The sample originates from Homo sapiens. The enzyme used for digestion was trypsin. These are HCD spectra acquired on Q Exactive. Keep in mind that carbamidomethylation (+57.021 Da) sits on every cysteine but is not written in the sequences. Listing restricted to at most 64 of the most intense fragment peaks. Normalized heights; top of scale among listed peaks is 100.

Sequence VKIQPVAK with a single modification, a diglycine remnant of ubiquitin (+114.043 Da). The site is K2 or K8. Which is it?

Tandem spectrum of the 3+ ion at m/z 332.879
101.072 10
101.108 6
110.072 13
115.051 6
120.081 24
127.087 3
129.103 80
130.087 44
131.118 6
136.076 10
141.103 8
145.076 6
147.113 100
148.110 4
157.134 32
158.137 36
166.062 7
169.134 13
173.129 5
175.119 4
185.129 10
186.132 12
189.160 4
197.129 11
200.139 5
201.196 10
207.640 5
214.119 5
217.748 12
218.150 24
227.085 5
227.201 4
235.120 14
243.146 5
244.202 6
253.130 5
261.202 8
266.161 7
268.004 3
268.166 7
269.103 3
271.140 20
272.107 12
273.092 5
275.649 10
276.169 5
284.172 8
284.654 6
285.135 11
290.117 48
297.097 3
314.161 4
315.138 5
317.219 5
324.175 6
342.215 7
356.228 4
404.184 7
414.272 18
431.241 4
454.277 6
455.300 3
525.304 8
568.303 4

On the basis of y_1 at 147.113, y_2 at 218.150 and y_4 at 414.272, the site that fits is K2, not K8. It sits on K2: VK[+114.0429]IQPVAK.

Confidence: very strong, 99%
Explained peaks: 147.11 y_1, 129.10 y_1-18, 130.09 y_1-17, 218.15 y_2, 414.27 y_4, 101.07 imm Q, 525.30 y_5-17, 268.17 int(PVA), 342.22 b_2, 101.11 imm K, 207.64 y_4^2, 317.22 y_3, 200.14 y_2-18, 455.30 b_3